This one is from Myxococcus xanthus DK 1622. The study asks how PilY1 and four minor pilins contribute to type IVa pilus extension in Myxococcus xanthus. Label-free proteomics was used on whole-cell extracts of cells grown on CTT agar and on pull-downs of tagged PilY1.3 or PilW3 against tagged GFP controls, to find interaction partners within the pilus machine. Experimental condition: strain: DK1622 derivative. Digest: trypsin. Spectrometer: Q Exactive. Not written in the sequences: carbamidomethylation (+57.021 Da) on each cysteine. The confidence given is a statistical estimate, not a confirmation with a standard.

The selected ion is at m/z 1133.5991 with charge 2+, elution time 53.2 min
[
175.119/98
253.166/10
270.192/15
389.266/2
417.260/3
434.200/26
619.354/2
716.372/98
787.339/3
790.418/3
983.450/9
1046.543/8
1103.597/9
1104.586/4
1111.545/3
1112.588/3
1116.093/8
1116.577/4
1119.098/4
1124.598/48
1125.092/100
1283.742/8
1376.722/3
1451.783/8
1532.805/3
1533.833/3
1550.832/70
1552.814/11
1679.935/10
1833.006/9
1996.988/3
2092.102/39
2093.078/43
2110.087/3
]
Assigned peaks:
1125.09: precursor-NH3++
716.37: b6
175.12: y1
1550.83: y15
1124.60: precursor-H2O++
2092.10: b20
434.20: y4
270.19: b2
253.17: b2-NH3
1833.01: b17
983.45: y9
1046.54: b20++
1283.74: b12
417.26: b3
1532.81: y15-H2O
1996.99: y19
1111.55: y10
1376.72: y13-H2O
787.34: y7
389.27: a3
Top hit: IRFPSDVGLGIKPVSHEGSDR
How sure: good
PTMs: none | Formula: C99H160N30O31 | Calculated monoisotopic mass: 2265.1866 Da | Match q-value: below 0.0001 | Stretches of unproven order: I1-R2, P4-D6, V7-I11, P13-V14, S15-E17, G18-D20